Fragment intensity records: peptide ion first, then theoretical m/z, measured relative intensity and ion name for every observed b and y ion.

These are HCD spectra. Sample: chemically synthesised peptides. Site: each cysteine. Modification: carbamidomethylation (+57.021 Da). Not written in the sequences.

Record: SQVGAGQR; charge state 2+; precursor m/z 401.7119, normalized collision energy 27
175.12 10 y1
216.10 76 b2
244.63 1 y5^2+
294.17 2 y6^2+
303.18 1 y2
315.17 6 b3
360.20 9 y3
372.19 1 b4
431.24 8 y4
488.26 87 y5
587.33 100 y6

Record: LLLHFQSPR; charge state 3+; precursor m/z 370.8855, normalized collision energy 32
175.12 6 y1
227.18 5 b2
272.17 6 y2
317.67 1 y5^2+
359.20 12 y3
386.20 81 y6^2+
442.74 9 y7^2+
487.26 33 y4
499.28 4 y8^2+
634.33 100 y5
771.39 22 y6
884.47 2 y7

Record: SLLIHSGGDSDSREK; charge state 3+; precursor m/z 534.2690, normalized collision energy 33
147.11 15 y1
201.12 44 b2
260.15 6 y4^2+
314.21 19 b3
361.18 18 y6^2+
418.69 3 y7^2+
447.20 4 y8^2+
475.71 7 y9^2+
484.25 3 b10^2+
519.23 16 y10^2+
519.29 17 y4
587.76 100 y11^2+
634.32 8 y5
644.30 42 y12^2+
700.84 69 y13^2+
721.35 10 y6
757.38 7 y14^2+
880.45 5 b9
893.40 3 y8
950.42 15 y9
1037.45 36 y10
1082.51 3 b11
1174.51 5 y11

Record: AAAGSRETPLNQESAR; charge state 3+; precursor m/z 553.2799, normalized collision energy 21
143.08 27 b2
175.12 1 y1
214.12 6 b3
246.16 1 y2
271.14 1 b4
295.65 3 y5^2+
322.16 1 b7^2+
333.19 7 y3
352.67 10 y6^2+
372.69 8 b8^2+
421.21 8 b9^2+
457.74 20 y8^2+
462.23 14 y4
477.75 10 b10^2+
508.26 2 y9^2+
514.27 1 b6
534.78 10 b11^2+
590.29 16 y5
598.80 9 b12^2+
643.32 2 b7
650.83 1 y11^2+
663.33 3 b13^2+
694.35 5 y12^2+
704.33 22 y6
706.84 2 b14^2+
722.86 30 y13^2+
744.36 18 b8
758.38 100 y14^2+
793.90 8 y15^2+
817.42 3 y7
841.42 1 b9
914.47 6 y8
954.50 7 b10
1068.54 2 b11

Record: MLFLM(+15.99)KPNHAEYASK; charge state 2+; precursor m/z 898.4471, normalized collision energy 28
234.14 24 y2
245.13 30 b2
305.18 20 y3
392.20 55 b3
468.25 18 y4
505.28 22 b4
702.85 17 y12^2+
776.38 46 y13^2+
781.88 30 b13^2+
825.39 23 b14^2+
1016.48 100 y9
1144.57 44 y10
1291.61 32 y11

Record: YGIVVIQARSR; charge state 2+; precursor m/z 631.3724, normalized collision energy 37
175.12 100 y1
221.09 54 b2
334.18 68 b3
415.25 12 y7^2+
433.24 32 b4
464.79 30 y8^2+
549.84 37 y10^2+
617.35 29 y5
730.43 50 y6
829.50 34 y7
928.57 29 y8

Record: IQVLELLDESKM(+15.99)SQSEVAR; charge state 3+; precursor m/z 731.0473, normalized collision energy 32
175.12 20 y1
242.15 100 b2
246.16 7 y2
341.22 26 b3
345.22 9 y3
474.27 6 y4
561.30 12 y5
569.78 8 y10^2+
583.34 5 b5
634.30 8 y11^2+
689.36 13 y6
691.81 22 y12^2+
748.36 29 y13^2+
776.39 22 y7
804.90 17 y14^2+
859.44 28 b15^2+
869.42 38 y15^2+
923.43 20 y8
925.96 44 y16^2+
975.50 52 y17^2+
1039.53 6 y18^2+
1051.52 5 y9
1138.55 14 y10
1267.59 9 y11
1382.62 16 y12
1495.71 8 y13

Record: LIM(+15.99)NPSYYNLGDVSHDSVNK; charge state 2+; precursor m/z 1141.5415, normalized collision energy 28
227.18 16 b2
261.16 46 y2
374.21 100 b3
447.26 43 y4
488.25 76 b4
562.28 13 y5
672.34 10 b6
699.34 18 y6
786.37 78 y7
835.40 13 b7
885.44 94 y8
1000.47 14 y9
1028.46 16 y18^2+
1057.49 66 y10
1284.62 37 y12
1447.68 60 y13

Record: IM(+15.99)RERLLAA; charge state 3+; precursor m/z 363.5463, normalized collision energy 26
161.09 11 y2
261.13 1 b2
351.69 17 b5^2+
408.23 28 b6^2+
414.76 2 y7^2+
417.23 1 b3
464.77 100 b7^2+
488.27 22 y8^2+
500.29 72 b8^2+
546.27 1 b4
928.54 1 b7

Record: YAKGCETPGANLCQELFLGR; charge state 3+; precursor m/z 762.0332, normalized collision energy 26
175.12 7 y1
232.14 35 y2
235.11 3 b2
345.22 23 y3
405.68 2 b7^2+
431.74 3 y7^2+
482.71 3 b9^2+
492.29 46 y4
511.76 17 y8^2+
518.23 8 b10^2+
568.30 6 y9^2+
575.25 21 b11^2+
605.38 34 y5
625.32 7 y10^2+
631.80 30 b12^2+
709.30 13 b6
711.81 9 b13^2+
734.42 41 y6
737.88 67 y13^2+
775.84 2 b14^2+
788.40 9 y14^2+
810.35 56 b7
840.36 11 b15^2+
862.48 62 y7
896.90 9 b16^2+
961.45 3 y17^2+
964.42 8 b9
970.44 6 b17^2+
1022.51 100 y8
1035.46 18 b10
1135.59 17 y9
1149.50 21 b11
1249.64 10 y10
1262.58 10 b12
1474.75 3 y13